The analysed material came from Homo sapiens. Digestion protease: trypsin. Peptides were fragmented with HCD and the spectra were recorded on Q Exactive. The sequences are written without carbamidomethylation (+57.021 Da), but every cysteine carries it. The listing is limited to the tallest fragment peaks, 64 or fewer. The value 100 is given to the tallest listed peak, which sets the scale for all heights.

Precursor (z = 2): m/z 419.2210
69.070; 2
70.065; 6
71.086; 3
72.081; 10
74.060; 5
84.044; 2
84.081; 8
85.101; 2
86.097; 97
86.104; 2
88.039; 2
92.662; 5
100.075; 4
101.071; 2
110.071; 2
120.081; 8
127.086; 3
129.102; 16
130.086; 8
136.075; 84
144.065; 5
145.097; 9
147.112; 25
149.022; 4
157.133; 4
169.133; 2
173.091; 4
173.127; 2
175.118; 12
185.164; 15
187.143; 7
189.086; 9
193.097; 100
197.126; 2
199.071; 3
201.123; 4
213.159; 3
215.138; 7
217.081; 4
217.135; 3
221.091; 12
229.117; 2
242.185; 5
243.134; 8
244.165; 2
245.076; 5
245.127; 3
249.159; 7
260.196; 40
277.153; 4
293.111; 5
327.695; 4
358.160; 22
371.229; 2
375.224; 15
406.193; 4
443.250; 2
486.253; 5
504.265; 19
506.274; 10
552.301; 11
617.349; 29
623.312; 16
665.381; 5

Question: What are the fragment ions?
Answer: a2 at 193.10 | Imm-L/I at 86.10 | Imm-Y at 136.08 | y2 at 260.20 | y5 at 617.35 | y1 at 147.11 | internal IED at 358.16 | y4 at 504.27 | y1-H2O at 129.10 | y3 at 375.22 | b2 at 221.09 | Imm-K-NH3 at 84.08 | internal IE at 243.13 | y1-NH3 at 130.09 | internal IE-CO at 215.14 | internal YI-CO at 249.16 | y4-H2O at 486.25 | y2-H2O at 242.19 | internal ED at 245.08 | internal YIE at 406.19 | internal DL-CO at 201.12 | internal ED-CO at 217.08 | internal YI at 277.15 | Imm-D at 88.04 | internal DL at 229.12 | Imm-E-H2O at 84.04

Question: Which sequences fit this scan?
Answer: GYIEDLK
Conf.: secure, 99%

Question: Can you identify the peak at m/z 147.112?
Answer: m/z 147.112 represents y1, namely the last residue (K), charge 1+.